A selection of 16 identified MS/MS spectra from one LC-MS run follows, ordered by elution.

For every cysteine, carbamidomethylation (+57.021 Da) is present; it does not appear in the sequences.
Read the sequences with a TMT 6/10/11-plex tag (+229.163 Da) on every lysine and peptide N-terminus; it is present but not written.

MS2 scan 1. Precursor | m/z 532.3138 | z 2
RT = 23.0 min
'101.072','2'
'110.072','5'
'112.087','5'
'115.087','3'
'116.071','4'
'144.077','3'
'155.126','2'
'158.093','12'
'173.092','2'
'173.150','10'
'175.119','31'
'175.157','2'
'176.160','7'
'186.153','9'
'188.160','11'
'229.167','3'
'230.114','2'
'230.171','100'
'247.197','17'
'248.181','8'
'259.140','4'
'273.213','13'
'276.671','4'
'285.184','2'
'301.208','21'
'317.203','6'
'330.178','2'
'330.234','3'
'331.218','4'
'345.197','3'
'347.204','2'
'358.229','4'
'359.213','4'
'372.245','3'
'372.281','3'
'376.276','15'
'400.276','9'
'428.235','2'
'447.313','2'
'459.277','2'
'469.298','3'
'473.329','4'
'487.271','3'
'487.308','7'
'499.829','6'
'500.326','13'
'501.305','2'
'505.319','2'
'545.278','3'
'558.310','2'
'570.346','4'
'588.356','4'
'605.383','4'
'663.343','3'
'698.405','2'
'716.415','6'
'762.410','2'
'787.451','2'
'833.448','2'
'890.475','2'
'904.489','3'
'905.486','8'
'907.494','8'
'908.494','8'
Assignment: AVSTQATR selected as M+1 (near certain, 99%)
Molecular formula: C41[13C]4H80N13[15N]O15 | Calculated mass: 1061.6032 Da
Interpreted peaks:
imm(Q): 101.072
imm(R-NH3): 112.087
y1-NH3: 158.093
y1: 175.119
whole tag: 230.171
y2-NH3: 259.140
a1: 273.213
b1: 301.208
y3-NH3: 330.178
y3: 347.204
a2: 372.281
b2: 400.276
b3-H2O: 469.298
b3: 487.308
b4-H2O: 570.346
b4: 588.356
y6: 663.343
b5-H2O: 698.405
b5: 716.415
y7: 762.410
b6: 787.451

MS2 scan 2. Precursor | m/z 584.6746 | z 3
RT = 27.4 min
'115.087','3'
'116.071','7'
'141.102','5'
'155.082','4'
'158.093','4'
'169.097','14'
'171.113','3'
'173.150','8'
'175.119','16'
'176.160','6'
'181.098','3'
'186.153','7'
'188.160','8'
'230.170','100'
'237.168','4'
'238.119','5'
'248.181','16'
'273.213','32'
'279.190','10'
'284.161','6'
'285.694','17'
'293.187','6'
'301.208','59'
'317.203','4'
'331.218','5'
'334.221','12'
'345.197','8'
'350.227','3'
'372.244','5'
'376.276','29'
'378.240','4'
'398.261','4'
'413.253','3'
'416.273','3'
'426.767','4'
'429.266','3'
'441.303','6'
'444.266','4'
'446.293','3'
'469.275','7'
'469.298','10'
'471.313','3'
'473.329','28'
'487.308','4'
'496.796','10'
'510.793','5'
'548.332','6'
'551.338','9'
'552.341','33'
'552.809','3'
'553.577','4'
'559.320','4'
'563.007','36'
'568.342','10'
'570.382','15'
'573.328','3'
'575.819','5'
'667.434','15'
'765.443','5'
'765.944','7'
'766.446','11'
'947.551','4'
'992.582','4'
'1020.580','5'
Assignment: AAGRPTPGM(ox)PPPK selected as M+1 (near certain, 98%)
Molecular formula: C72[13C]8H133N19[15N]2O20S | Calculated mass: 1749.9966 Da
Interpreted peaks:
whole tag: 230.170
y2++: 237.168
a1: 273.213
y3++: 285.694
b4++: 293.187
b1: 301.208
y4++: 334.221
b2: 372.244
y1: 376.276
b3: 429.266
b8++: 469.275
y2: 473.329
prec-CH4SO+++: 563.007
b4-NH3: 568.342
y3: 570.382
y4: 667.434
b6-NH3: 766.446
b9-CH4SO: 1020.580

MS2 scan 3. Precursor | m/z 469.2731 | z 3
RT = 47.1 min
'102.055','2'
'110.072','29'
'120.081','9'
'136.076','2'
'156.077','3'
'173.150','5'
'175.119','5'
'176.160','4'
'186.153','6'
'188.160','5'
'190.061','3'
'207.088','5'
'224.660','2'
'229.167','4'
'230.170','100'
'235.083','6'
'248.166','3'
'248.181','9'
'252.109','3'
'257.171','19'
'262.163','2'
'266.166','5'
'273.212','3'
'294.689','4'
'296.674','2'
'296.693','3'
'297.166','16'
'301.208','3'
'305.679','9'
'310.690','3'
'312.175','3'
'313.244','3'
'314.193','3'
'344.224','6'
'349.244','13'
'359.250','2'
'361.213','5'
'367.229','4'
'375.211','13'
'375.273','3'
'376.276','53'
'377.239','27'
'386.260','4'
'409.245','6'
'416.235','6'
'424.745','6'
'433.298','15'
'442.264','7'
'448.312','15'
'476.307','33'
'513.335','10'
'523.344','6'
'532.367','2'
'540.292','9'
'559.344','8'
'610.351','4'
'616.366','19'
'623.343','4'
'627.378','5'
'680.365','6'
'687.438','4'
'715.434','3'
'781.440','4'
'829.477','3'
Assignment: FVM(ox)GVNHK (near certain, 99%)
Molecular formula: C58[13C]8H106N14[15N]2O15S | Calculated mass: 1404.7953 Da | Error: +1.5 ppm
Interpreted peaks:
imm(H): 110.072
imm(F): 120.081
whole tag: 230.170
internal-NH: 252.109
y2++: 257.171
y3-NH3++: 305.679
y3++: 314.193
a1: 349.244
y1-NH3: 359.250
y1: 376.276
b1: 377.239
a2: 448.312
b2: 476.307
y2: 513.335
b3-CH4SO: 559.344
y3-NH3: 610.351
b4-CH4SO: 616.366
b3: 623.343
y3: 627.378
b4: 680.365
b5-CH4SO: 715.434
b6-CH4SO: 829.477

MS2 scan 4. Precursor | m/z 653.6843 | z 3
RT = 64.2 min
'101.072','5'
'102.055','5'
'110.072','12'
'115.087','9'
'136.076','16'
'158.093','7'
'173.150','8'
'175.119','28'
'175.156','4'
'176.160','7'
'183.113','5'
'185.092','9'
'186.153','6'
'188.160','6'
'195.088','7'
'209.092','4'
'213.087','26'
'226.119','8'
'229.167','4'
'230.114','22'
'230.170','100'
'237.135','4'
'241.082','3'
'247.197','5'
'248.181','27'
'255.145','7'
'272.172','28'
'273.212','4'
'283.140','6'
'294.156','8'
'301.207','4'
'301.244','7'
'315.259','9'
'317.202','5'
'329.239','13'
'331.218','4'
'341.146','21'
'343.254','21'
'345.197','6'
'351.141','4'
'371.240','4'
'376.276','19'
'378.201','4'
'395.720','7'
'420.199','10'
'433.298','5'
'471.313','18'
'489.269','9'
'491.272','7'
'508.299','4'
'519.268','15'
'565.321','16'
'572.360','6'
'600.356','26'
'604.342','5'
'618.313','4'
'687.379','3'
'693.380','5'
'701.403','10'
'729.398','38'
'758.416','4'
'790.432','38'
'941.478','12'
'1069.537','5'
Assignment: IQEEPDQVPQGHVPR selected as M+1 (near certain, 99%)
Molecular formula: C82[13C]4H137N24[15N]O27 | Calculated mass: 1957.0220 Da
Interpreted peaks:
imm(Q): 101.072
imm(E): 102.055
imm(H): 110.072
y1-NH3: 158.093
y1: 175.119
whole tag: 230.170
y2-NH3: 255.145
y2: 272.172
internal-PQG: 283.140
internal-GHV: 294.156
a1: 315.259
internal-PDQ: 341.146
b1: 343.254
y3: 371.240
y7++: 395.720
internal-PQGH: 420.199
b2: 471.313
y4-NH3: 491.272
y4: 508.299
internal-PQGHV: 519.268
y5: 565.321
a3: 572.360
b3: 600.356
y6: 693.380
a4: 701.403
b4: 729.398
y7: 790.432
b6: 941.478
b7: 1069.537

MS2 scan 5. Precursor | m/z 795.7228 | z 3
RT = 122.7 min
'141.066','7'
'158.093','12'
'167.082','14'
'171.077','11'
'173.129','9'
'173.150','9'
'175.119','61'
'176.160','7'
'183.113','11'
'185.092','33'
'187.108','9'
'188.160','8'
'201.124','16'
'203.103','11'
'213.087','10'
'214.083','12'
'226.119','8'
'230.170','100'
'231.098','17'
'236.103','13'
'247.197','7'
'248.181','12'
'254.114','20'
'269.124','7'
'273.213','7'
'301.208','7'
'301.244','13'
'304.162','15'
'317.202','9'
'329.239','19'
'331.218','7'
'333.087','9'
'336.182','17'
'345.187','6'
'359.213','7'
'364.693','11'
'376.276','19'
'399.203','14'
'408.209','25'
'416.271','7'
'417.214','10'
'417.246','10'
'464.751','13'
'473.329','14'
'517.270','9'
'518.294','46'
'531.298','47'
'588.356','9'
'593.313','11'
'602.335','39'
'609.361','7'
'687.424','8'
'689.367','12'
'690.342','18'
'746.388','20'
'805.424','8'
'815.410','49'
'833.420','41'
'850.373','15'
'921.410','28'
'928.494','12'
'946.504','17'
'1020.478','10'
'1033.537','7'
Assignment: VSDASGSLSTTEVACGDTLER selected as M+1 (near certain, 99%)
Molecular formula: C93[13C]4H163N26[15N]O40S | Calculated mass: 2383.1376 Da
Interpreted peaks:
y1-NH3: 158.093
internal-SL-CO: 173.129
y1: 175.119
internal-SL-H2O: 183.113
internal-TT-H2O: 185.092
internal-SL: 201.124
internal-TT: 203.103
internal-TE-H2O: 213.087
whole tag: 230.170
internal-TE: 231.098
a1: 301.244
y2: 304.162
b1: 329.239
internal-CGD: 333.087
b2: 416.271
y3: 417.246
y4: 518.294
b3: 531.298
b4: 602.335
b5: 689.367
y6: 690.342
b6: 746.388
a7: 805.424
b7-H2O: 815.410
b7: 833.420
y7: 850.373
y8: 921.410
b8-H2O: 928.494
b8: 946.504
y9: 1020.478
b9: 1033.537

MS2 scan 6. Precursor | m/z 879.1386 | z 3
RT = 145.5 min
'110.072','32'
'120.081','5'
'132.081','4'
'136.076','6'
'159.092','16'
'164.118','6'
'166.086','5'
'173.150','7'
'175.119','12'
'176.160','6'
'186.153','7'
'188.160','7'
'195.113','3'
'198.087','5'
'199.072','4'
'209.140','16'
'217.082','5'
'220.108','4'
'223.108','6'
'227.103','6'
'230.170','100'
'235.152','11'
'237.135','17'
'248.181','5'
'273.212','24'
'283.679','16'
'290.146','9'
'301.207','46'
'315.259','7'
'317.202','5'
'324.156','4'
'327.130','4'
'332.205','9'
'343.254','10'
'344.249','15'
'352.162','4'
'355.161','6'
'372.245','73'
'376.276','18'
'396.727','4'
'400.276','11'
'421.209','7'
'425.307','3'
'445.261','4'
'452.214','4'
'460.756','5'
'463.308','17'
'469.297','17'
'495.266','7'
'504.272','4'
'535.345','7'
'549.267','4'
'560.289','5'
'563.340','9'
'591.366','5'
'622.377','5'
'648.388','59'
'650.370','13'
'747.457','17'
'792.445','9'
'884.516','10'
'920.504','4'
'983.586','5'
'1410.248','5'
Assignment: AAPPPEQSELWTDVHVGQSK selected as M+1 (near certain, 99%)
Molecular formula: C112[13C]8H186N28[15N]2O36 | Calculated mass: 2633.3855 Da
Interpreted peaks:
imm(H): 110.072
imm(W): 159.092
internal-PP: 195.113
internal-SE-H2O: 199.072
internal-VH-CO: 209.140
internal-SE: 217.082
internal-PE: 227.103
whole tag: 230.170
internal-VH: 237.135
a1: 273.212
b1: 301.207
internal-PPE: 324.156
a2: 344.249
internal-DVH: 352.162
internal-PEQ: 355.161
b2: 372.245
y1: 376.276
internal-PPPE: 421.209
internal-PPEQ: 452.214
y2: 463.308
b3: 469.297
internal-PPPEQ: 549.267
y3: 591.366
y4: 648.388
y5: 747.457
b6: 792.445
y6: 884.516
b7: 920.504
y7: 983.586

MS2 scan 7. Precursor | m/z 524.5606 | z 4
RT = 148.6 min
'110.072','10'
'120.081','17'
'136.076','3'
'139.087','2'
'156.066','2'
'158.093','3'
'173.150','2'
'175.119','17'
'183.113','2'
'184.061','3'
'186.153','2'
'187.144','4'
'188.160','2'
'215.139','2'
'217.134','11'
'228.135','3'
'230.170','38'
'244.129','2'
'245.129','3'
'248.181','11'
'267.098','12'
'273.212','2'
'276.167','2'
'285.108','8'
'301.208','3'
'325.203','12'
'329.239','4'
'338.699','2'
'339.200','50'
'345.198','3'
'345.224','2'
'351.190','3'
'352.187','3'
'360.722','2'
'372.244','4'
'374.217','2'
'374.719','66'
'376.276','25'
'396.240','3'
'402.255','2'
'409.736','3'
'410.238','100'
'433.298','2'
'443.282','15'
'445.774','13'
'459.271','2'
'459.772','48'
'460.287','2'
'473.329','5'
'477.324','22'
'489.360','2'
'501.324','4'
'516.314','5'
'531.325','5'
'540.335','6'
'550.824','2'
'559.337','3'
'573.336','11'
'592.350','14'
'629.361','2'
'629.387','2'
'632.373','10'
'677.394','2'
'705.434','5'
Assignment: AAAPHAAVINPFIDTK selected as M+1 (near certain, 99%)
Molecular formula: C91[13C]8H158N22[15N]2O25 | Calculated mass: 2093.2039 Da
Interpreted peaks:
imm(H): 110.072
imm(F): 120.081
internal-PF-CO: 217.134
internal-IN: 228.135
whole tag: 230.170
internal-PF: 245.129
a1: 273.212
b1: 301.208
b5++: 339.200
b2: 372.244
b6++: 374.719
y1: 376.276
b7++: 410.238
b3: 443.282
b8++: 459.772
y2: 477.324
b9++: 516.314
b4: 540.335
b10++: 573.336
y3: 592.350
b5: 677.394
y4: 705.434

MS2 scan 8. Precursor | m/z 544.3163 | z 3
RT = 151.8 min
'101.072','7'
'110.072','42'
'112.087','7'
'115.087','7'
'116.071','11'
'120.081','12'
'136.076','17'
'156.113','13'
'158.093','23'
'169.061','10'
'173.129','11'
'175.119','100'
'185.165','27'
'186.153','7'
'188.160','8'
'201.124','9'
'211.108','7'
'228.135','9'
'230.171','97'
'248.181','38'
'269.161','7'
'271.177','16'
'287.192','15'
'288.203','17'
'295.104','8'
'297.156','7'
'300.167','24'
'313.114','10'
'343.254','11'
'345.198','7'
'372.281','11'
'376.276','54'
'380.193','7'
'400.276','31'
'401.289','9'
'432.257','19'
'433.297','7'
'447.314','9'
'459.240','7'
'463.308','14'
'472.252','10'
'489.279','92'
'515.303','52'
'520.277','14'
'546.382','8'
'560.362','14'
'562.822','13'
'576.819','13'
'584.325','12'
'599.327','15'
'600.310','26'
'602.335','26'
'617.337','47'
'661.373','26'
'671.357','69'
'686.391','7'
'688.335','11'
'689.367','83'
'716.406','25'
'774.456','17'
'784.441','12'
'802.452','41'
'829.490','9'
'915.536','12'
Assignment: GIDSSILVQGGSLR (near certain, 99%)
Molecular formula: C67[13C]4H124N19[15N]O23 | Calculated mass: 1629.9253 Da | Error: +1.1 ppm
Interpreted peaks:
imm(Q): 101.072
imm(R-NH3): 112.087
y1-NH3: 158.093
internal-SI-CO: 173.129
y1: 175.119
internal-SI: 201.124
internal-VQ: 228.135
whole tag: 230.171
y2-NH3: 271.177
b1: 287.192
y2: 288.203
y6-H2O++: 300.167
a2: 372.281
b2: 400.276
y4: 432.257
y5-NH3: 472.252
y5: 489.279
b3: 515.303
b4-H2O: 584.325
y6-H2O: 599.327
y6-NH3: 600.310
b4: 602.335
y6: 617.337
a5: 661.373
b5-H2O: 671.357
b5: 689.367
y7: 716.406
a6: 774.456
b6-H2O: 784.441
b6: 802.452
y8: 829.490
b7: 915.536

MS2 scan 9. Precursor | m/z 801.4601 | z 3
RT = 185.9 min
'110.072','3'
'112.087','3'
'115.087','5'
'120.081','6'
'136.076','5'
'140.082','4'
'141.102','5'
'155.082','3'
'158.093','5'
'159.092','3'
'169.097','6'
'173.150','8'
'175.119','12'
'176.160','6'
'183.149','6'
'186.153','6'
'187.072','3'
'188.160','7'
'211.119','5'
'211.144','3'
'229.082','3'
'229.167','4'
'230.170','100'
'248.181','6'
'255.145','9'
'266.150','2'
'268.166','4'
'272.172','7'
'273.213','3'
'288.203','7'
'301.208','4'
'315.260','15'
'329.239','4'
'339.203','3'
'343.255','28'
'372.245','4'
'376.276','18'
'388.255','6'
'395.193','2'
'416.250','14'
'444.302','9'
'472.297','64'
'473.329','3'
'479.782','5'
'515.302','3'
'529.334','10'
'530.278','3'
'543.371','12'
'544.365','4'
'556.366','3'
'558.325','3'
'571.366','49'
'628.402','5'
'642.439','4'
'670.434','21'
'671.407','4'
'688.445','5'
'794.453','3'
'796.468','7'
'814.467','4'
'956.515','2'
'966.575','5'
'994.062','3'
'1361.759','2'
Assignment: WLVGEARPPAEGLPLGASVPR selected as M+1 (very likely, 90%)
Molecular formula: C107[13C]4H178N29[15N]O29 | Calculated mass: 2400.3481 Da
Interpreted peaks:
imm(R-NH3): 112.087
y1-NH3: 158.093
imm(W): 159.092
y1: 175.119
whole tag: 230.170
y2-NH3: 255.145
y2: 272.172
a1: 388.255
b1: 416.250
b2: 529.334
b3: 628.402
y16++: 794.453
y8: 796.468
b5: 814.467
y10: 966.575

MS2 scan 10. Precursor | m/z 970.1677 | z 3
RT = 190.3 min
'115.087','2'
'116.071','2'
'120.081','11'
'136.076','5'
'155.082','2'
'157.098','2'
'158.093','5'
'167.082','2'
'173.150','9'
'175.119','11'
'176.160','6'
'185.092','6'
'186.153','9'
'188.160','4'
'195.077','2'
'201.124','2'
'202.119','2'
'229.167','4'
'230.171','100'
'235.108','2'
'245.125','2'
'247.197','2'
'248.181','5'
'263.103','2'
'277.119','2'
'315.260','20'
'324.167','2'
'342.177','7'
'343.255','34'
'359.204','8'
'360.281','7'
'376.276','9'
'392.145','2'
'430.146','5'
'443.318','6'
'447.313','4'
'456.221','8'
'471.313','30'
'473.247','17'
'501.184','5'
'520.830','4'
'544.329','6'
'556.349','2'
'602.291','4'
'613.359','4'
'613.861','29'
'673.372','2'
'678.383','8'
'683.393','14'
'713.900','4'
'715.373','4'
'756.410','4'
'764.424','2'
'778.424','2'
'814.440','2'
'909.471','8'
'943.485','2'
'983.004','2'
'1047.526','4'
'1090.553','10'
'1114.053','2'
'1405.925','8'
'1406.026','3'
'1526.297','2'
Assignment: LQPDKADEAEFDFEVLENPSR selected as M+1 (near certain, 99%)
Molecular formula: C123[13C]8H201N29[15N]2O43 | Calculated mass: 2906.4704 Da
Interpreted peaks:
imm(F): 120.081
internal-PS-CO: 157.098
y1-NH3: 158.093
internal-PS-H2O: 167.082
y1: 175.119
internal-PS: 185.092
whole tag: 230.171
internal-FD-CO: 235.108
y2-NH3: 245.125
internal-FD: 263.103
internal-EF: 277.119
a1: 315.260
y3-NH3: 342.177
b1: 343.255
y3: 359.204
internal-EFD: 392.145
a2: 443.318
y4-NH3: 456.221
b2: 471.313
y4: 473.247
b5++: 520.830
internal-DKA: 544.329
b6++: 556.349
y5: 602.291
b7++: 613.861
internal-KADE: 673.372
b8++: 678.383
b4: 683.393
b9++: 713.900
y6: 715.373
internal-PDKAD: 756.410
b10++: 778.424
y7: 814.440
b12++: 909.471
y8: 943.485
b13++: 983.004
b14++: 1047.526
y9: 1090.553

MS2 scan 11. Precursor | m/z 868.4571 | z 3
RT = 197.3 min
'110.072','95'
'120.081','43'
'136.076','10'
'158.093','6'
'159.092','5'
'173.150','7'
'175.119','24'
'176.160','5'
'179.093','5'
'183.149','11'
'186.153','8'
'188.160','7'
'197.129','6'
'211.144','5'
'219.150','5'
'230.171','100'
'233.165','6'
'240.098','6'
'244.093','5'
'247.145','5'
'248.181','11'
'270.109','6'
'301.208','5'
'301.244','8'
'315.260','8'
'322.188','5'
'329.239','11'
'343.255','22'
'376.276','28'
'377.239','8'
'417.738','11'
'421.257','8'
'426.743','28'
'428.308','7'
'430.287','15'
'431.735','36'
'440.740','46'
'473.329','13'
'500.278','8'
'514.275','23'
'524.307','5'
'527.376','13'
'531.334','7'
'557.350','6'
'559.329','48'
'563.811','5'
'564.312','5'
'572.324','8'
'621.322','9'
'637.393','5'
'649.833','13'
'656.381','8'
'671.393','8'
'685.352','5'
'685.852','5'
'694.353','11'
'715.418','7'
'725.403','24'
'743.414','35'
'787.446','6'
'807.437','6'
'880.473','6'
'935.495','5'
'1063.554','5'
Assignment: LSEPSHFVDGAAVQQLGSEVFR selected as M+1 (near certain, 99%)
Molecular formula: C113[13C]4H181N30[15N]O36 | Calculated mass: 2601.3390 Da
Interpreted peaks:
imm(H): 110.072
imm(F): 120.081
y1-NH3: 158.093
y1: 175.119
internal-FV-CO: 219.150
whole tag: 230.171
internal-DGA: 244.093
internal-FV: 247.145
a1: 315.260
y2: 322.188
b1: 343.255
y3: 421.257
b2: 430.287
b6-H2O++: 431.735
b6++: 440.740
b7++: 514.275
a3: 531.334
b3: 559.329
b8++: 563.811
b8++ isotope: 564.312
b9++: 621.322
b10++: 649.833
b4: 656.381
b11++: 685.352
b11++ isotope: 685.852
y6: 694.353
a5: 715.418
b5-H2O: 725.403
b5: 743.414
y7: 807.437
b6: 880.473
y8: 935.495
y9: 1063.554

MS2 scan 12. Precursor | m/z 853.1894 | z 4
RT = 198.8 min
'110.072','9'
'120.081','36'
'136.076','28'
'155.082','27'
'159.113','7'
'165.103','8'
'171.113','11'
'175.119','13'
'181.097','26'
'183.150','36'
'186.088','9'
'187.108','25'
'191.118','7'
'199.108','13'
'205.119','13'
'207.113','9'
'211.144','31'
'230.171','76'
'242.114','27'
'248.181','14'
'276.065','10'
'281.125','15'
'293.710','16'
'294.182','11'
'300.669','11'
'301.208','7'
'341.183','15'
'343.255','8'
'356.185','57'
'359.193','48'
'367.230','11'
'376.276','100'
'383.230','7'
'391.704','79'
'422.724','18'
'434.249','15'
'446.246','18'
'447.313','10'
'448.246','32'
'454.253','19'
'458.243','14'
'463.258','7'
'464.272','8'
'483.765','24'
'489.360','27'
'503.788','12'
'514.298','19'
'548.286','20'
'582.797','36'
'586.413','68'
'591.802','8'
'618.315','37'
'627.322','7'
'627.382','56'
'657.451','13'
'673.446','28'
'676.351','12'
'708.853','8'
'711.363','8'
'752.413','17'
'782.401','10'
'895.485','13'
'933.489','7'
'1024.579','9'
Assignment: TDHQAIAESAYANIPTIAFCDTDSPLK selected as M+2 (near certain, 98%)
Molecular formula: C144[13C]8H237N35[15N]2O49S | Calculated mass: 3406.7121 Da
Interpreted peaks:
imm(H): 110.072
imm(F): 120.081
imm(Y): 136.076
internal-PT-CO: 171.113
internal-PT-H2O: 181.097
internal-IP-CO: 183.150
internal-AN: 186.088
internal-PT: 199.108
internal-IP: 211.144
whole tag: 230.171
internal-CD: 276.065
y3++: 293.710
b4++: 356.185
y1: 376.276
internal-PTIA: 383.230
b5++: 391.704
b2: 446.246
b6++: 448.246
b7++: 483.765
y2: 489.360
b8++: 548.286
y8++: 582.797
y3: 586.413
b9++: 591.802
b10-H2O++: 618.315
b10++: 627.322
y4: 673.446
b11++: 708.853
b4: 711.363
b5: 782.401
b6: 895.485

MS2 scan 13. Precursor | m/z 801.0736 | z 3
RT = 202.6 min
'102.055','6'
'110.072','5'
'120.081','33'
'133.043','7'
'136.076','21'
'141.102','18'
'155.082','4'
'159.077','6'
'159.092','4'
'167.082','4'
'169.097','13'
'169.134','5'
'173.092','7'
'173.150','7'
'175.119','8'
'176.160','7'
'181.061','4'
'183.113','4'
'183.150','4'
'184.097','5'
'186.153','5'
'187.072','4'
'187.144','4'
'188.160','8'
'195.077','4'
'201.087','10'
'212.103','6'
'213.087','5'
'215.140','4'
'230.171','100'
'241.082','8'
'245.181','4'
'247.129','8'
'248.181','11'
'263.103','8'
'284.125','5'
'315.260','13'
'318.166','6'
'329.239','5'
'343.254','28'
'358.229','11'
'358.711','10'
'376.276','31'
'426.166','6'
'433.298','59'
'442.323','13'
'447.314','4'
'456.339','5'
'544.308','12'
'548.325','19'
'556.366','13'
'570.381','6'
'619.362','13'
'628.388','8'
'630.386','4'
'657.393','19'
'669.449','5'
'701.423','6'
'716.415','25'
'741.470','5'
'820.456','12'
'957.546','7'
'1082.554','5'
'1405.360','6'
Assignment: QWLYFDAEECLPADGK selected as M+1 (near certain, 99%)
Molecular formula: C104[13C]8H164N22[15N]2O32S | Calculated mass: 2399.1873 Da
Interpreted peaks:
imm(E): 102.055
imm(F): 120.081
imm(C(cam)): 133.043
imm(Y): 136.076
imm(W): 159.092
whole tag: 230.171
internal-PAD: 284.125
b1: 358.229
y5++: 358.711
y1: 376.276
internal-YFD: 426.166
y2: 433.298
b2: 544.308
y3: 548.325
y4: 619.362
b3: 657.393
y5: 716.415
b4: 820.456
b6: 1082.554

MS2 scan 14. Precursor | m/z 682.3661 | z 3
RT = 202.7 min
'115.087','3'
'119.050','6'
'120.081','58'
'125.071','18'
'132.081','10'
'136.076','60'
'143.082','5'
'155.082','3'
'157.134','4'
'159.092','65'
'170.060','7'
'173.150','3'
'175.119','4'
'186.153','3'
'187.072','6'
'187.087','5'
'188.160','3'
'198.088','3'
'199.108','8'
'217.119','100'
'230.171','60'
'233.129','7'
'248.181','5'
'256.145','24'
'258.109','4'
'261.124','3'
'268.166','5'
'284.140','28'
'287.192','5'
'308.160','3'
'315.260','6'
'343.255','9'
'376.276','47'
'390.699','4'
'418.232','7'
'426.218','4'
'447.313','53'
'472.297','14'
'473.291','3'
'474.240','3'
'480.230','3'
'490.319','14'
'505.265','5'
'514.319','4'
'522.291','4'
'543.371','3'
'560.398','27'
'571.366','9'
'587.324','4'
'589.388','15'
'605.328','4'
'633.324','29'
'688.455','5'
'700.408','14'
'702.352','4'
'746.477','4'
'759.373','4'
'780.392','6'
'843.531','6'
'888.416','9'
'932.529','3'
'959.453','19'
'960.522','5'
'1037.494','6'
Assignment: GMSQFAADYPWLAK selected as M+2 (near certain, 99%)
Molecular formula: C90[13C]8H145N19[15N]2O24S | Calculated mass: 2042.0701 Da
Interpreted peaks:
internal-AA-CO: 115.087
imm(F): 120.081
imm(Y): 136.076
internal-AA: 143.082
imm(W): 159.092
internal-AD: 187.072
whole tag: 230.171
internal-YP-CO: 233.129
internal-PW-CO: 256.145
internal-AAD: 258.109
internal-YP: 261.124
internal-PW: 284.140
b1: 287.192
y1: 376.276
b2: 418.232
y2: 447.313
b3: 505.265
y3-NH3: 543.371
y3: 560.398
a4: 605.328
b4: 633.324
y4: 746.477
b5: 780.392
y5: 843.531
b8: 1037.494

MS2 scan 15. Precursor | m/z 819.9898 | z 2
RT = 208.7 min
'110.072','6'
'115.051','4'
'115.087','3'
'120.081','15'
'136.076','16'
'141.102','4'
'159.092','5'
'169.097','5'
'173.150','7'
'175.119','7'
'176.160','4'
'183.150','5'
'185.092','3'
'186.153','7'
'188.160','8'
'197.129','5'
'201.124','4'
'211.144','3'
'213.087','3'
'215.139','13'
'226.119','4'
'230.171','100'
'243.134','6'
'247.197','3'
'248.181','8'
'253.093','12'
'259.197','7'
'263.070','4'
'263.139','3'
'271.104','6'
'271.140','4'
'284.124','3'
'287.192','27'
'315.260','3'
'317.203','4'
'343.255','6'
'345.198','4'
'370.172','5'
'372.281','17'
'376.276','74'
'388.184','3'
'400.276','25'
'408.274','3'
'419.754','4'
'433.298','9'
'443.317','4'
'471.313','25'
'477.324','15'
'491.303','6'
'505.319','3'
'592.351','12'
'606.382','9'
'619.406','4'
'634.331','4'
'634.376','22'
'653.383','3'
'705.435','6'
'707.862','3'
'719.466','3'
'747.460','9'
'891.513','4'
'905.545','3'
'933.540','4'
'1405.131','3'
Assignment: GIAYLWLTDK selected as M+1 (near certain, 99%)
Molecular formula: C73[13C]8H126N14[15N]2O19 | Calculated mass: 1636.9594 Da
Interpreted peaks:
imm(Y): 136.076
imm(W): 159.092
internal-LT-H2O: 197.129
internal-LT: 215.139
whole tag: 230.171
a1: 259.197
b1: 287.192
a2: 372.281
y1: 376.276
b2: 400.276
a3: 443.317
b3: 471.313
y2: 491.303
y3: 592.351
a4: 606.382
b4: 634.376
y4: 705.435
a5: 719.466
b5: 747.460
y5: 891.513
a6: 905.545
b6: 933.540

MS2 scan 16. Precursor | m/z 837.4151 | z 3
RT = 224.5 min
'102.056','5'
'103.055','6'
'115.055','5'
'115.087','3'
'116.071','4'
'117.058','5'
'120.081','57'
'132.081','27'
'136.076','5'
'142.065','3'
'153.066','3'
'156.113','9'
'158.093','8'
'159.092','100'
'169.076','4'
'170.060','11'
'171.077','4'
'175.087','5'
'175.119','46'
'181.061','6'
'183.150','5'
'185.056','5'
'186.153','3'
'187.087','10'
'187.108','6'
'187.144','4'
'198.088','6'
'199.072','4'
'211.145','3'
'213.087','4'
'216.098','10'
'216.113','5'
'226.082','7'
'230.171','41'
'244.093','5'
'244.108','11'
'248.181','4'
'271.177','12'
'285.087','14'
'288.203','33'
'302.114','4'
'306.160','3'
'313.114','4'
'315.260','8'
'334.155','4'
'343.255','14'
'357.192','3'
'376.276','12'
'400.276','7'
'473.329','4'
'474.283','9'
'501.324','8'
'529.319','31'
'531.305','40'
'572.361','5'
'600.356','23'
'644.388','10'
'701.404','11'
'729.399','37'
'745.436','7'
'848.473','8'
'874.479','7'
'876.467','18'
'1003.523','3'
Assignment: LGEAEFWDNTNEETIGWLR selected as M+1 (near certain, 99%)
Molecular formula: C110[13C]4H166N27[15N]O36 | Calculated mass: 2508.2124 Da
Interpreted peaks:
imm(E): 102.056
imm(F): 120.081
y1-NH3: 158.093
imm(W): 159.092
y1: 175.119
internal-NT-H2O: 198.088
internal-NT: 216.098
internal-GW-CO: 216.113
internal-NE-H2O: 226.082
whole tag: 230.171
internal-NE: 244.093
internal-GW: 244.108
y2-NH3: 271.177
y2: 288.203
internal-WD: 302.114
internal-FW-CO: 306.160
a1: 315.260
internal-FW: 334.155
b1: 343.255
internal-IGW: 357.192
b2: 400.276
y3: 474.283
a3: 501.324
b3: 529.319
y4: 531.305
a4: 572.361
b4: 600.356
y5: 644.388
a5: 701.404
b5: 729.399
y6: 745.436
a6: 848.473
y7: 874.479
b6: 876.467
y8: 1003.523

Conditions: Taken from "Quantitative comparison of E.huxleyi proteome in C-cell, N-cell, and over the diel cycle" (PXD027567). The biological source of the sample is Emiliania huxleyi. Quantitative TMT proteomics of whole-cell Emiliania huxleyi proteome over a 24 hour light/dark cycle, and comparing calcifying C-cells with non-calcifying N-cells. The design samples time points across the diel cycle. Digest: trypsin. For these measurements the instrument was Q Exactive HF and fragmentation was done by HCD.